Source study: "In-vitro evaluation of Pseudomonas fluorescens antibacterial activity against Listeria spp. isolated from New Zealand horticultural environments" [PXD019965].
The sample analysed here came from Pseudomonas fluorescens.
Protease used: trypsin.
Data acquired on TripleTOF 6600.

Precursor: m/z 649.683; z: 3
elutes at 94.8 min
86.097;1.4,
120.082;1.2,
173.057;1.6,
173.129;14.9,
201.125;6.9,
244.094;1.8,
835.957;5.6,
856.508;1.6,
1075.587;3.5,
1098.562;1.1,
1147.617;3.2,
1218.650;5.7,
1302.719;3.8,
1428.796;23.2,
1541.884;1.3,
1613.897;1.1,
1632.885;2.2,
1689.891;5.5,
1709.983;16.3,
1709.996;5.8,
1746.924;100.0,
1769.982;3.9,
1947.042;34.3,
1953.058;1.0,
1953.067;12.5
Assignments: 1147.617 [y10], 1218.650 [y11 +A], 1428.796 [y13 +PI], 1632.885 [y15 +GF], 1689.891 [y16 +G], 1746.924 [y17 +G], 201.125 [b2 +SL], 173.129 [a2], 1947.042 [p], 86.097 [imm(L/I)], 120.082 [imm(F)]
Sequence: SLGGGFPIAAMLTREDLAK (prob. 90%)
Theoretical neutral mass: 1946.0295 Da | Explained intensity: 76% | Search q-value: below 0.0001